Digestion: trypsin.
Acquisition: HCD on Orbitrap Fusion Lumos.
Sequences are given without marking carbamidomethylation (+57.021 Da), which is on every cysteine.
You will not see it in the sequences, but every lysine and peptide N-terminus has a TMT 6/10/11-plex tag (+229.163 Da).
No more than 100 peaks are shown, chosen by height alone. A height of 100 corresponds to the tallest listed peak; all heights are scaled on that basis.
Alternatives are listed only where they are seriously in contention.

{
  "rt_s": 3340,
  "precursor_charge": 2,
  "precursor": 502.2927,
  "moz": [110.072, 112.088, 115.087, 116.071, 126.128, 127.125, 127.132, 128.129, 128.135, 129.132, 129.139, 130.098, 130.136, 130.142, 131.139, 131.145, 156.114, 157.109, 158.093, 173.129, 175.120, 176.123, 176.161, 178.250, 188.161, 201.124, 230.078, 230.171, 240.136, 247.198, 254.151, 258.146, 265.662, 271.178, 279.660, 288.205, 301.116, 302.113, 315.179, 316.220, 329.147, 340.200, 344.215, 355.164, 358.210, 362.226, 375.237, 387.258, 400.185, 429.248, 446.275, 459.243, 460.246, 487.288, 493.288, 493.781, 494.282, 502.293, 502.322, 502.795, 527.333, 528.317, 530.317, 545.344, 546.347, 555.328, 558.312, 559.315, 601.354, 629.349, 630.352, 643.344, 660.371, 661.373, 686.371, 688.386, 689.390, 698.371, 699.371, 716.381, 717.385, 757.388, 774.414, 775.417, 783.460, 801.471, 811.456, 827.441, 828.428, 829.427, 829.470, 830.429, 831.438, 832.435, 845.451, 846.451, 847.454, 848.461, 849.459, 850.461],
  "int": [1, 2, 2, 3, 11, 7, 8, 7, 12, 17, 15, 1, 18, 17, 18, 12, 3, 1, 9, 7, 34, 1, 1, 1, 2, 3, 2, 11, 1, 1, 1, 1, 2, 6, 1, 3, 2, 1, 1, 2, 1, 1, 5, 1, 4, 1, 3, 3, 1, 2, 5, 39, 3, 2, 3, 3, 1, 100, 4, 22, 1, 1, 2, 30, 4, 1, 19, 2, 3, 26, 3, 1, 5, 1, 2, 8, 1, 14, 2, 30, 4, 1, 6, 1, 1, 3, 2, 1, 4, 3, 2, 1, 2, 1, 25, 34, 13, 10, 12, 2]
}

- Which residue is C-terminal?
  Arginine, i.e. R.

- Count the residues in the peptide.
  Residue count: 7.

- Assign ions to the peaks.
  immonium R-NH3 (112.088) | reporter (126.128) | reporter (127.125) | reporter (127.132) | reporter (128.129) | reporter (128.135) | reporter (129.132) | reporter (129.139) | reporter (130.136) | reporter (130.142) | reporter (131.139) | reporter (131.145) | y1-H2O (157.109) | y1-NH3 (158.093) | int SI-CO (173.129) | y1 (175.120) | y1 13C (176.123) | int SI (201.124) | intact tag (230.171) | int VAS-H2O (240.136) | int VAS (258.146) | y2-NH3 (271.178) | y2 (288.205) | a1 (316.220) | b1 (344.215) | y3-NH3 (358.210) | y3 (375.237) | y4-NH3 (429.248) | y4 (446.275) | b2 (459.243) | b2 13C (460.246) | precursor-H2O^2+ (493.288) | precursor-NH3^2+ (493.781) | precursor-NH3^2+ 13C (494.282) | precursor^2+ (502.293) | precursor^2+ 13C (502.795) | y5-H2O (527.333) | y5-NH3 (528.317) | a3 (530.317) | y5 (545.344) | y5 13C (546.347) | b3 (558.312) | b3 13C (559.315) | a4 (601.354) | b4 (629.349) | b4 13C (630.352) | y6-NH3 (643.344) | y6 (660.371) | y6 13C (661.373) | a5 (688.386) | a5 13C (689.390) | b5-H2O (698.371) | b5-H2O 13C (699.371) | b5 (716.381) | b5 13C (717.385) | a6 (801.471) | b6-H2O (811.456) | b6 (829.470)

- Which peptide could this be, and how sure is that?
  {"NDVASIR": "99%"}

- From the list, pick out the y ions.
  y1, y2, y3, y4, y5 and y6.

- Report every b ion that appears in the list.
  b1, b2, b3, b4, b5 and b6.